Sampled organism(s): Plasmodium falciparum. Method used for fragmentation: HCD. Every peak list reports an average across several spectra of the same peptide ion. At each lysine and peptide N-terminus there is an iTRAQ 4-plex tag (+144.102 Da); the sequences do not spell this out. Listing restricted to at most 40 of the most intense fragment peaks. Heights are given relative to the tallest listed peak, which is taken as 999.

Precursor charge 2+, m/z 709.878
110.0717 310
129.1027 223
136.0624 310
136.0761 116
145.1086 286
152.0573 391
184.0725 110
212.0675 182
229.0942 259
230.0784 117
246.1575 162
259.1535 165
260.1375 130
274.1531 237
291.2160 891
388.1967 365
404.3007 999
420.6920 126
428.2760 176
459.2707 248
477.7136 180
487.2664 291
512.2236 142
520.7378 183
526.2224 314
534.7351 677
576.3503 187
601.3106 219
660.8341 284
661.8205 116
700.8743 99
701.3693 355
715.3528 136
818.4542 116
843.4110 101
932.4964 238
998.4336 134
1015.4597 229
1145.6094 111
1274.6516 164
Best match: ENVNNQGDIK (99%)
PTMs: only the fixed ones; Theoretical neutral mass: 1417.7405 Da; Share of listed intensity explained: 56%; Backbone bonds with an ion: 8 of 9
Fragment matches:
145.1086,tag ion
229.0942,int. NN
246.1575,a(1)
274.1531,b(1)
291.2160,y(1)
388.1967,b(2)
404.3007,y(2)
459.2707,a(3)
487.2664,b(3)
576.3503,y(4)
601.3106,b(4)
700.8743,prec-18^2
701.3693,prec-17^2
715.3528,b(5)
818.4542,y(6)
843.4110,b(6)
932.4964,y(7)
998.4336,b(8)-17
1015.4597,b(8)
1145.6094,y(9)